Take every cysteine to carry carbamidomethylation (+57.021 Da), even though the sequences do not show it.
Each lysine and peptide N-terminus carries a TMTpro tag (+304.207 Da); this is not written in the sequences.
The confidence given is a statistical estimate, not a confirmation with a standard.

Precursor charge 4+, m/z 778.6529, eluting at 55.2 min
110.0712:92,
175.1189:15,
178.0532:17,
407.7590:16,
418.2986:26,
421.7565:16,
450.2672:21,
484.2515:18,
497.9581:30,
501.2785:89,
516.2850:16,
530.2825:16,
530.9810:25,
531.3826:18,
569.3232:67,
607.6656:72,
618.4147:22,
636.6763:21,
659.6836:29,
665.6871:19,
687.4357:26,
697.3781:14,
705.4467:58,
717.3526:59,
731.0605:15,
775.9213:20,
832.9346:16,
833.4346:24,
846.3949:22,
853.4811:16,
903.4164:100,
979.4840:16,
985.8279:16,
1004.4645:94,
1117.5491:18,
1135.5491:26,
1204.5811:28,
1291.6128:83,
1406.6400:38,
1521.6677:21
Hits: {"IISSHGCKVDN[Deamidated]SSLTGESEPQTR": "99%"}
Molecular formula: C117[13C]14H217N33[15N]4O47S
Monoisotopic mass: 3110.5799 Da
Explained intensity: 85%
Bond coverage: 19 of 22
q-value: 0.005
Organism: Mus musculus
Order taken from the database: S18-E19, P20-T22
Identified fragments:
175.1189: y1
501.2785: y4
717.3526: y6
846.3949: y7
903.4164: y8
1004.4645: y9
1117.5491: y10
1204.5811: y11
1291.6128: y12
1406.6400: y13
1521.6677: y14
1135.5491: y18^2
418.2986: b1
531.3826: b2
618.4147: b3
705.4467: b4
421.7565: b5^2
450.2672: b6^2
530.2825: b7^2
497.9581: b8^3
530.9810: b9^3
853.4811: b10^2
569.3232: b10^3
607.6656: b11^3
636.6763: b12^3
665.6871: b13^3
484.2515: y4-17
687.4357: b4-18
110.0712: immonium H

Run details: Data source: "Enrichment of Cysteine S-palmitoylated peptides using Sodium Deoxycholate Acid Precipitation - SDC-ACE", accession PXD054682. The study's record names Acyrthosiphon pisum and Mus musculus. Sample details: material: tissue membrane protein fraction (pooled TMT mix of six tissues); tmt channels: kidney, heart, brain, liver, brown adipose tissue, white adipose tissue (2 replicates each), tissue mixture; extract: SDC-ACE enriched de-palmitoylated peptides; method: TMTpro labelling, high pH RP fractionation, Orbitrap Exploris 480, HCD; fraction: high pH fraction 05. The digest was prepared with trypsin. For these spectra the fragmentation method was HCD.